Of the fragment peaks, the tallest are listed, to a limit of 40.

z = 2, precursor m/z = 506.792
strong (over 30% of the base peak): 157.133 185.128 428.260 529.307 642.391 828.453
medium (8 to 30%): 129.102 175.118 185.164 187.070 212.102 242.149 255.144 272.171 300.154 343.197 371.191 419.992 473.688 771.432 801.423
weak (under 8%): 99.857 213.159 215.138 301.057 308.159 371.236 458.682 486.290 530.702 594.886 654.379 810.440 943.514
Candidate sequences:
  ALGELTGVPR - 0.99
Modified residues: none | Chemical formula: C44H77N13O14 | Calculated monoisotopic mass: 1011.5713 Da | Matched intensity: 79% | Backbone bonds with an ion: 8 of 9 | From protein: Conserved transmembrane protein (MSMEG_0959, A0QR24) | Position in protein: 117-126 | Organism: Mycolicibacterium smegmatis | Neutral mass: 1011.569 Da
Peak identities: {"175.118": "y(1)", "272.171": "y(2)", "371.236": "y(3)", "428.260": "y(4)", "529.307": "y(5)", "642.391": "y(6)", "771.432": "y(7)", "828.453": "y(8)", "185.128": "b(2)", "242.149": "b(3)", "371.191": "b(4)", "255.144": "y(2)-NH3", "810.440": "y(8)-H2O", "157.133": "a(2)", "343.197": "a(4)", "187.070": "internal-GE", "215.138": "internal-LT", "300.154": "internal-LGE"}

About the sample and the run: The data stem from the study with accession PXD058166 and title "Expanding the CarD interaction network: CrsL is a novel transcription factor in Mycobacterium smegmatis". Organism(s): Mycolicibacterium smegmatis. Sample conditions: material: cells; genotype: ApeB-FLAG; treatment: anhydrotetracycline induction; dose: 10 ng/mL anhydrotetracycline; time: stationary phase (24 h); medium: Middlebrook 7H9 with 0.2% glycerol and 0.05% Tween 80; extract: anti-FLAG immunoprecipitation eluate. Protein digestion was performed with trypsin. Instrument = Orbitrap Fusion Lumos; fragmentation = HCD.